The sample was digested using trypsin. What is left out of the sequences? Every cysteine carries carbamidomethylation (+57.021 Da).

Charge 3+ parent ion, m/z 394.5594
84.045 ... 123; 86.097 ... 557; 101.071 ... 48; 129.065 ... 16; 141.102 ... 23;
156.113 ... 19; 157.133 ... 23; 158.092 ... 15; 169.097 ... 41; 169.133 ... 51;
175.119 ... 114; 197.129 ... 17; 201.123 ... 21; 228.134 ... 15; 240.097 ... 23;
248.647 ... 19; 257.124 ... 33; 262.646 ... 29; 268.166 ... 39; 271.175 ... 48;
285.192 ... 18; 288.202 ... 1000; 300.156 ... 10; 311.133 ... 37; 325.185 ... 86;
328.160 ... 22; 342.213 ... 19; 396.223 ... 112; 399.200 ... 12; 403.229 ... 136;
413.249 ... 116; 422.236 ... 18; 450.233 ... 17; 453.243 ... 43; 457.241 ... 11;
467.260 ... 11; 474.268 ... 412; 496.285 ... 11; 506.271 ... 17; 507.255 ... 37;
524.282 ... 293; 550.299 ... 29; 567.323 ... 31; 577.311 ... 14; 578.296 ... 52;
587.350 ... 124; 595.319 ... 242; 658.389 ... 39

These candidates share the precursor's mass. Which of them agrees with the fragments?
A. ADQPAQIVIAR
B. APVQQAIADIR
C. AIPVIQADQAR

Answer: B (APVQQAIADIR).

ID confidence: almost certain, 99%
Annotated peaks: 84.045 (imm(Q-17)), 86.097 (imm(L/I)), 101.071 (imm(Q)), 141.102 (a2), 158.092 (y1-17), 169.097 (b2), 169.133 (PV-28 internal), 175.119 (y1), 197.129 (PV internal), 228.134 (VQ internal), 257.124 (QQ internal), 268.166 (b3), 271.175 (y2-17), 288.202 (y2), 300.156 (IAD internal), 325.185 (PVQ internal), 328.160 (QQA internal), 396.223 (b4), 403.229 (y3), 453.243 (PVQQ internal), 457.241 (y4-17), 474.268 (y4), 496.285 (a5), 506.271 (b5-18), 507.255 (b5-17), 524.282 (b5), 567.323 (a6), 577.311 (b6-18), 578.296 (b6-17), 587.350 (y5), 595.319 (b6), 658.389 (y6)